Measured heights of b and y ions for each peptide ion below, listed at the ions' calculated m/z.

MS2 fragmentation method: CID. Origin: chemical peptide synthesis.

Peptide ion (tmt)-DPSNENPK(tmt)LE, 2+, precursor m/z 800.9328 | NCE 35
(345.197, 56) <b1>
(529.282, 3) <b3>
(618.402, 4) <y3>
(628.838, 8) <y9^2>
(643.325, 7) <b4>
(670.864, 68) <b8^2>
(715.455, 46) <y4>
(727.406, 79) <b9^2>
(772.367, 24) <b5>
(829.498, 26) <y5>
(886.410, 30) <b6>
(958.541, 9) <y6>
(983.463, 2) <b7>
(1072.584, 5) <y7>
(1159.616, 3) <y8>
(1256.668, 100) <y9>

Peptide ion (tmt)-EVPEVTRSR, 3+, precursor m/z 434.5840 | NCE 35
(131.579, 2) <y2^2>
(175.119, 8) <y1>
(260.154, 3) <y4^2>
(262.151, 7) <y2>
(309.688, 100) <y5^2>
(359.213, 22) <b1>
(374.209, 2) <y6^2>
(418.252, 5) <y3>
(422.735, 25) <y7^2>
(458.281, 47) <b2>
(472.270, 28) <y8^2>
(519.300, 7) <y4>
(520.801, 8) <b7^2>
(555.334, 5) <b3>
(564.317, 19) <b8^2>
(618.368, 3) <y5>
(684.377, 56) <b4>
(783.445, 4) <b5>
(844.464, 1) <y7>

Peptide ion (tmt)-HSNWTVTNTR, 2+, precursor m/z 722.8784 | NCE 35
(276.167, 5) <y2>
(346.190, 3) <y6^2>
(367.229, 29) <b1>
(390.210, 2) <y3>
(428.219, 1) <b5^2>
(439.230, 2) <y7^2>
(454.261, 13) <b2>
(477.753, 2) <b6^2>
(491.257, 24) <y4>
(496.251, 1) <y8^2>
(528.277, 4) <b7^2>
(539.767, 1) <y9^2>
(568.304, 26) <b3>
(585.299, 13) <b8^2>
(590.326, 16) <y5>
(635.823, 13) <b9^2>
(691.373, 60) <y6>
(754.383, 16) <b4>
(855.431, 17) <b5>
(877.453, 23) <y7>
(954.500, 33) <b6>
(991.496, 30) <y8>
(1055.547, 13) <b7>
(1078.528, 100) <y9>
(1169.590, 11) <b8>
(1270.638, 25) <b9>

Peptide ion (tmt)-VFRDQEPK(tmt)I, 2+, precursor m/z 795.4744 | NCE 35
(329.239, 5) <b1>
(476.307, 3) <b2>
(489.360, 4) <y2>
(502.772, 3) <b6^2>
(557.825, 2) <y7^2>
(586.413, 100) <y3>
(631.359, 5) <y8^2>
(632.408, 13) <b3>
(715.455, 18) <y4>
(729.927, 63) <b8^2>
(747.435, 55) <b4>
(843.514, 33) <y5>
(875.494, 10) <b5>
(958.541, 13) <y6>
(1004.536, 75) <b6>
(1101.589, 2) <b7>
(1114.642, 2) <y7>
(1261.710, 4) <y8>

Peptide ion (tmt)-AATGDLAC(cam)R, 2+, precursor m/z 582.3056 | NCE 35
(175.119, 3) <y1>
(301.207, 8) <b1>
(317.652, 7) <y5^2>
(372.244, 7) <b2>
(406.187, 2) <y3>
(473.292, 5) <b3>
(519.271, 98) <y4>
(530.314, 6) <b4>
(634.298, 2) <y5>
(645.341, 100) <b5>
(691.319, 5) <y6>
(758.425, 13) <b6>
(792.367, 9) <y7>
(829.462, 21) <b7>
(863.404, 12) <y8>
(989.492, 6) <b8>

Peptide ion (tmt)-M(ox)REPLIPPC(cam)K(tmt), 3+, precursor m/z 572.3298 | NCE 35
(268.657, 2) <y2^2>
(317.183, 16) <y3^2>
(331.678, 5) <b3^2>
(365.710, 100) <y4^2>
(376.276, 5) <y1>
(422.252, 4) <y5^2>
(436.747, 6) <b5^2>
(478.794, 1) <y6^2>
(493.289, 42) <b6^2>
(527.320, 2) <y7^2>
(536.306, 13) <y2>
(541.815, 35) <b7^2>
(633.359, 18) <y3>
(669.892, 1) <y9^2>
(670.357, 2) <b9^2>
(730.412, 30) <y4>
(872.486, 2) <b5>
(985.570, 24) <b6>
(1053.633, 2) <y7>